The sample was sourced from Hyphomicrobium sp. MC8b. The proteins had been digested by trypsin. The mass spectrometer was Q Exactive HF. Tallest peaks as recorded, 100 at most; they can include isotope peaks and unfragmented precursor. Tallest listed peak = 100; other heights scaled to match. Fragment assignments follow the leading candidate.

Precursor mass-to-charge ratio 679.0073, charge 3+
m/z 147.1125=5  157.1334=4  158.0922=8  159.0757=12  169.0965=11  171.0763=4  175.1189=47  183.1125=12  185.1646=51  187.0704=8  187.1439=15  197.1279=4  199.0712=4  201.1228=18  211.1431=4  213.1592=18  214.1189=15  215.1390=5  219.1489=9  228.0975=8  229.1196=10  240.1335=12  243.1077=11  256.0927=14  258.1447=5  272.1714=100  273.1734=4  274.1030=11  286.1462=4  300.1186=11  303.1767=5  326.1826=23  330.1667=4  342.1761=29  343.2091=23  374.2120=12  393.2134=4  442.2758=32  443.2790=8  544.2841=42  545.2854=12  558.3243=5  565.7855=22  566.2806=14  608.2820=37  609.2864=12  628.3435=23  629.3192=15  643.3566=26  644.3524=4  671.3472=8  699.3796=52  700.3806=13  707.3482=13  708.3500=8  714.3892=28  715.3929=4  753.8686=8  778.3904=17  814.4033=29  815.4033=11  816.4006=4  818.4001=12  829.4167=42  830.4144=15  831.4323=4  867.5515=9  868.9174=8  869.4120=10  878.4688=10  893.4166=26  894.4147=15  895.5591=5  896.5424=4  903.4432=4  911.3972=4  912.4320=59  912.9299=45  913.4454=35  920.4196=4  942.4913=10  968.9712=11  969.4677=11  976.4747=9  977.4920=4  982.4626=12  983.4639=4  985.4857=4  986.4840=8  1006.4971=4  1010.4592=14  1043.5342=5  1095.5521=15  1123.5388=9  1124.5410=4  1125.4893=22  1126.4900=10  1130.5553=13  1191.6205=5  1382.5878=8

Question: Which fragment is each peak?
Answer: 175.1189 y1; 829.4167 y8-CH4SO; 544.2841 y5-CH4SO; 608.2820 y5; 342.1761 b3; 714.3892 y7-CH4SO; 643.3566 y6-CH4SO; 893.4166 y8; 778.3904 y7; 214.1189 b2; 894.4147 y8 isotope; 830.4144 y8-CH4SO isotope; 707.3482 y6; 609.2864 y5 isotope; 545.2854 y5-CH4SO isotope; 374.2120 y3; 753.8686 y14-NH3^2+; 158.0922 y1-NH3; 708.3500 y6 isotope; 303.1767 y2; 715.3929 y7-CH4SO isotope; 1006.4971 y9; 286.1462 y2-NH3

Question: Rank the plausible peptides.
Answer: VNQIGSLSETLDAVSM(ox)AQR [99%]

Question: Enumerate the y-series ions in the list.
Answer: y1, y2, y3, y5, y6, y7, y8 and y9.

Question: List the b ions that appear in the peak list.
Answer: b2 and b3.

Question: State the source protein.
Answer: Enolase (eno, A0A1I7NV47, Hyphomicrobium facile), residues 338 to 356; it is shared, with other genes numbering 1.